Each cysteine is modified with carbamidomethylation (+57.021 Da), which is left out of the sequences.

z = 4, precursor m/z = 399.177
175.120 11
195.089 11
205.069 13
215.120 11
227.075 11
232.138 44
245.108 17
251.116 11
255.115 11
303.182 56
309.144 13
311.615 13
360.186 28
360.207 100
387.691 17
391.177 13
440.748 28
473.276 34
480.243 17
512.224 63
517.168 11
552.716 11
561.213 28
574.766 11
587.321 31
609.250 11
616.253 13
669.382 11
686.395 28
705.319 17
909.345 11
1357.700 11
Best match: M(ox)GNS(ph)EVGHVNLGAGR (confidence 99%)
PTMs: oxidation on M1 and phosphorylation on S4
Monoisotopic mass: 1592.6767 Da
Matched intensity: 48%
Cleavages seen: 7 of 14
Protein: 2,3-bisphosphoglycerate-independent phosphoglycerate mutase (gpmI, Q8XDE9)
Location: 61-75
Cleavage: one end was not made by the enzyme
Peak identities: 175.120: y1 | 195.089: int GH | 232.138: y2 | 303.182: y3 | 440.748: y9++ | 473.276: y5 | 512.224: b10-H3PO4++ | 517.168: b5-H3PO4 | 561.213: b10++ | 587.321: y6 | 686.395: y7

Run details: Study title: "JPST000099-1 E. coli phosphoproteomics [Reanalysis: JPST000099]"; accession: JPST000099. The origin of the sample is Escherichia coli. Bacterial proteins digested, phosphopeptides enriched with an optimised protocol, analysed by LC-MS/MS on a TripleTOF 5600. Sample details: extract: phosphopeptide enrichment. The protease used was trypsin. Measured on TripleTOF 5600.